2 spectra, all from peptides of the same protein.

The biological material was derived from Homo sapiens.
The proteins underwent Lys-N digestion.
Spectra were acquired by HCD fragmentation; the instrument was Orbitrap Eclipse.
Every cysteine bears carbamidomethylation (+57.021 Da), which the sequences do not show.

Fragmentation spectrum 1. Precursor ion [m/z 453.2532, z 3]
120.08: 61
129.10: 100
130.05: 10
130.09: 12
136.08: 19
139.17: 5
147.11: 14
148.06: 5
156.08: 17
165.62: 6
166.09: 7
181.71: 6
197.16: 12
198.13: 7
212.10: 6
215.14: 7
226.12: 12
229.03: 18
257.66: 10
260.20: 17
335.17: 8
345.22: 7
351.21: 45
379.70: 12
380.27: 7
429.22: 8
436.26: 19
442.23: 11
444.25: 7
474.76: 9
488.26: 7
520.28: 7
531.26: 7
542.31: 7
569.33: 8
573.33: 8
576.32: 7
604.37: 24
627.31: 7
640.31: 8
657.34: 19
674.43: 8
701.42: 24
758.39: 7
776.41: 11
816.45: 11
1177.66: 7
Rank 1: KNWLDPSKEIK
Confidence: confident, 99%
Competing matches: none found
Peak annotations: 129.10 -> y1-H2O, 130.09 -> y1-NH3, 147.11 -> y1, 226.12 -> b2-NH3, 260.20 -> y2, 351.21 -> y6++, 429.22 -> b3, 442.23 -> internal PSKE, 542.31 -> b4, 604.37 -> y5, 640.31 -> b5-NH3, 657.34 -> b5, 701.42 -> y6, 816.45 -> y7

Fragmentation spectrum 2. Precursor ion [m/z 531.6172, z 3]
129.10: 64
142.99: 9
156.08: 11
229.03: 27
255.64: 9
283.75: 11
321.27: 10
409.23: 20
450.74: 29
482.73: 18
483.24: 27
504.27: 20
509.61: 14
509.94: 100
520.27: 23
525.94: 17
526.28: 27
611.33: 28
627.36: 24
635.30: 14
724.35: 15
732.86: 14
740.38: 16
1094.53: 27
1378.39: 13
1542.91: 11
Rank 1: KELKPEQETTPRH
Confidence: confident, 99%
Competing matches: none found
Peak annotations: 156.08 -> y1, 255.64 -> y4++, 409.23 -> y3, 525.94 -> precursor-NH3+++, 526.28 -> precursor-NH3+++ iso1, 611.33 -> y5, 724.35 -> y12-NH3++, 732.86 -> y12++, 740.38 -> y6, 1094.53 -> y9

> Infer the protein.
Band 4.1-like protein 1 (EPB41L1, Q9H4G0).

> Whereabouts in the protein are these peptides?
KNWLDPSKEIK (149-159), KELKPEQETTPRH (480-492).

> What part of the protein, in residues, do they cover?
3% (24 of 881 residues).